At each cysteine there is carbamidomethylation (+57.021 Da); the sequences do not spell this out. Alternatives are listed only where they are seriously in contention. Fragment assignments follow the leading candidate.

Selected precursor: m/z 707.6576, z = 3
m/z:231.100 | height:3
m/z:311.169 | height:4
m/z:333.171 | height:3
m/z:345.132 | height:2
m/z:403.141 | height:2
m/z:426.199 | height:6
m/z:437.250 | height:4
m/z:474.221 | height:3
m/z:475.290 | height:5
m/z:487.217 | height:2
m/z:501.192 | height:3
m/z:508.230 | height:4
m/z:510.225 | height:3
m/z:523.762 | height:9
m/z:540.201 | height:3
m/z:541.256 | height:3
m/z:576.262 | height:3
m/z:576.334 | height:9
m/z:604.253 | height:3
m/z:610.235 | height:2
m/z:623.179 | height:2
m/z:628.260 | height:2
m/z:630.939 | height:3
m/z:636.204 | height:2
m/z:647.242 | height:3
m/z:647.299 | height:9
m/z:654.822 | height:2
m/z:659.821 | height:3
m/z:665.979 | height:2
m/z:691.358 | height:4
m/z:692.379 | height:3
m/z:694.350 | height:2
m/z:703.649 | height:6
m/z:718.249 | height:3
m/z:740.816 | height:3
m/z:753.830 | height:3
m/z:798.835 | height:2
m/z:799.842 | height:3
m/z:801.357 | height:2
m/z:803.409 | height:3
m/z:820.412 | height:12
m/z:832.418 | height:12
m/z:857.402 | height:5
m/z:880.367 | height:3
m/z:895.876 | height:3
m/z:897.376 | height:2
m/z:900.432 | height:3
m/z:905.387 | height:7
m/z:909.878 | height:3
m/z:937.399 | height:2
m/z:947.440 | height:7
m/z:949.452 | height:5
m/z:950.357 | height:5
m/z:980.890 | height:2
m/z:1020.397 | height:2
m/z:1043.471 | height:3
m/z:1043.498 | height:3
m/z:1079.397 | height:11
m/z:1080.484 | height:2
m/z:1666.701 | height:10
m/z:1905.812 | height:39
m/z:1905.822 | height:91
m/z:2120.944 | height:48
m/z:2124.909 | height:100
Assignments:
475.290 y4
576.334 y5
691.358 y6
820.412 y7
949.452 y8
740.816 y13^2
1666.701 y15
1905.822 y18
857.402 b9
1043.471 b11
895.876 y17-H2O^2
437.250 b5-H2O
2120.944 p
426.199 internal PAAAD
Putative peptide: SKPAAADSEGEEEEDTAKEK
Match probability: 99%
Modifications: none | Chemical formula: C85H137N23O40 | Calculated monoisotopic mass: 2119.9393 Da | Mass error: +5.5 ppm | Share of listed intensity explained: 40% | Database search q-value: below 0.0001 | Organism: Mus musculus | Measured neutral mass: 2119.951 Da

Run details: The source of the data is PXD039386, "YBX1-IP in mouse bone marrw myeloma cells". The sample analysed here came from Mus musculus. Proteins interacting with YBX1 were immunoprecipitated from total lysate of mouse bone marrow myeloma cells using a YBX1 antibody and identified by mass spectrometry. Enzyme: trypsin. These are CID spectra acquired on Q Exactive HF.